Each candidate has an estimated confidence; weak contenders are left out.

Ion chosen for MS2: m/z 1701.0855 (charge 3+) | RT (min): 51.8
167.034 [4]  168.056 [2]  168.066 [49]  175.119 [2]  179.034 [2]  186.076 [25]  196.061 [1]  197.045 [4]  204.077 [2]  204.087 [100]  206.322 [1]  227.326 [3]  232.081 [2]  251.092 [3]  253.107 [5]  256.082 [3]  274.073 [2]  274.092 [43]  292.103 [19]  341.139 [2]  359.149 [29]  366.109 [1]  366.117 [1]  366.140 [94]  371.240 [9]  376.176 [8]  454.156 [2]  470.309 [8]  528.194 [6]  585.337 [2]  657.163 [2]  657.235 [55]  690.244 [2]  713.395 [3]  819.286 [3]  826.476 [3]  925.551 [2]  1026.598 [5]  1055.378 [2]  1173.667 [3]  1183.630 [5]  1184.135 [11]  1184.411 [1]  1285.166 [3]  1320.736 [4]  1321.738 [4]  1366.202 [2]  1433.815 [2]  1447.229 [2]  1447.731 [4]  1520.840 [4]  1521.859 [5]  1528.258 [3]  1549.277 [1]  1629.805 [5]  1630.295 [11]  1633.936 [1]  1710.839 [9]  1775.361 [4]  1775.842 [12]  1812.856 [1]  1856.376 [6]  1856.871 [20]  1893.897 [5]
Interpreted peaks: y1 +R at 175.119 | y3 +PV at 371.240 | y4 +V at 470.309 | y5 +D at 585.337 | y6 +Q at 713.395 | y7 +L at 826.476 | y8 +V at 925.551 | y9 +T at 1026.598 | y10 +F at 1173.667 | y11 +F at 1320.736 | y12 +L at 1433.815 | y13 +S at 1520.840 | y14 +L at 1633.936 | HexNAc-2H2O oxonium at 168.066 | HexNAc-H2O oxonium at 186.076 | HexNAc oxonium at 204.087 | NeuAc-H2O oxonium at 274.092 | NeuAc oxonium at 292.103 | HexHexNAc oxonium at 366.140 | Hex2HexNAc oxonium at 528.194 | HexHexNAcNeuAc oxonium at 657.235 | Y1++ at 1183.630 | Y2++ at 1285.166 | Y3++ at 1366.202 | Y4++ at 1447.229 | Y5++ at 1528.258 | Y1++ iso1 at 1184.135 | y11 iso1 at 1321.738 | Y4++ iso1 at 1447.731
First choice: VSNQTLSLFFTVLQDVPVR plus an N-glycan near 2936 Da; its composition is open, taking the precursor as the M+2 isotope peak (confidence 90%)
Neutral mass: 5100.235 Da

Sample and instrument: Conditions of this sample: material: plasma. For digestion, trypsin was used. Which fragmentation method? HCD.